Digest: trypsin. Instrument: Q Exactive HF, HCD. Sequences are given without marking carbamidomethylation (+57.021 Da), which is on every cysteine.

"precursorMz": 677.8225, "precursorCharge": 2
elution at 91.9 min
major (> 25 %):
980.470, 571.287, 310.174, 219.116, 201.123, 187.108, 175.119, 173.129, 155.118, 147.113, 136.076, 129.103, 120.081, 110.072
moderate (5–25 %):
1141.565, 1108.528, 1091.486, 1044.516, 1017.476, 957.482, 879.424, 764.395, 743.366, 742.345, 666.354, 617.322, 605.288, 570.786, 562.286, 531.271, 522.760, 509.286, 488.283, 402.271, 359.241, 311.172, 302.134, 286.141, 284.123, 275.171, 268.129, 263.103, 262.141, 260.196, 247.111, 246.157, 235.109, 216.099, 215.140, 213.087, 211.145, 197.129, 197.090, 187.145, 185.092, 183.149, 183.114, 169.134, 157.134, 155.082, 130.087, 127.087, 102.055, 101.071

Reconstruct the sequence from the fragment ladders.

The precursor at m/z 677.8225 with charge 2+ has a neutral mass of 1353.630 Da.

y ladder from the C-terminus, baseline water + proton = 19.018:
y1 175.119: +156.101 = R
y3 359.241: +184.122 = a gap that could be A + L/I
y4 488.283: +129.042 = E
y5 617.322: +129.039 = E
y6 764.395: +147.073 = F
y7 879.424: +115.029 = D
y8 980.470: +101.046 = T
y9 1108.528: +128.058 = Q
Step from the last y ion to MH+: 246.11 = a gap that could be M(+15.99) + V

Combined: <gap 246.11>QTDFEE<gap 184.122>R. These steps give only the mass of each gap.

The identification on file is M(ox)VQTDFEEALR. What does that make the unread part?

246.11: M(ox)V, 246.104 by calculation
184.122: AL, 184.121 by calculation
The whole peptide comes to 1353.623 Da, against 1353.630 measured.

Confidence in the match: 0.99
Peak identities: imm. F (120.081), a(2) (219.116), y(1) (175.119), y(8) (980.470), y(9) (1108.528), imm. Q (101.071), y(6) (764.395), y(7) (879.424), b(2) (247.111), imm. E (102.055), y(4) (488.283), y(3) (359.241), b(2)-CH4SO (183.114), y(5) (617.322), b(3)-CH4SO (311.172)